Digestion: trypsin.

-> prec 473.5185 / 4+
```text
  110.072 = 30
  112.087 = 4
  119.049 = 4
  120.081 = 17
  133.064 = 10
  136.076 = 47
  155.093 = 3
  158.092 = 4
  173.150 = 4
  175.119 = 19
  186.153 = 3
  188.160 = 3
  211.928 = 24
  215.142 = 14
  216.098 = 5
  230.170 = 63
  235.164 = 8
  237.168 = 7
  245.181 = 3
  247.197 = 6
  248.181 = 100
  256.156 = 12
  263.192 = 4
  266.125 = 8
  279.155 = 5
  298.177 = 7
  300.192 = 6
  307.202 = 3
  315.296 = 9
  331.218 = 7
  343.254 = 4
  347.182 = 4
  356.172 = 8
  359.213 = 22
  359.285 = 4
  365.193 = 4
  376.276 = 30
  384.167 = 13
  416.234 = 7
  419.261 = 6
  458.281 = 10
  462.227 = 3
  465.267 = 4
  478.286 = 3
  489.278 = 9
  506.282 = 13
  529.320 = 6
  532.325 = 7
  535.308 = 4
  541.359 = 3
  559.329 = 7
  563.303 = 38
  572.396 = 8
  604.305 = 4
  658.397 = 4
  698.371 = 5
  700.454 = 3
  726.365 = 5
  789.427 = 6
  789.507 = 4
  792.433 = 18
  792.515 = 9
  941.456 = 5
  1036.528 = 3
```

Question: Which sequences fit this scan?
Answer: [TMT6plex]-EFGYTNIHQVPK[TMT6plex]
Probability correct: 99%
Runners-up: none

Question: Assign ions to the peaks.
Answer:
m/z 110.072: H immonium
m/z 120.081: F immonium
m/z 136.076: Y immonium
m/z 230.170: cleaved tag
m/z 237.168: y2++
m/z 331.218: a1
m/z 359.213: b1
m/z 365.193: internal NIH
m/z 376.276: y1
m/z 419.261: y5++
m/z 478.286: a2
m/z 506.282: b2
m/z 535.308: a3
m/z 563.303: b3
m/z 572.396: y3
m/z 698.371: a4
m/z 700.454: y4
m/z 726.365: b4
m/z 941.456: b6
m/z 1036.528: b7-H2O

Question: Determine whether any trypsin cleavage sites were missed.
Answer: No.

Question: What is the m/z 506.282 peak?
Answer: Ion b2 is the peak at m/z 506.282: the first 2 residues (EF), charge 1+.

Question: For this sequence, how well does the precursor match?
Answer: The error is +2.3 ppm relative to the theoretical m/z of 473.5174.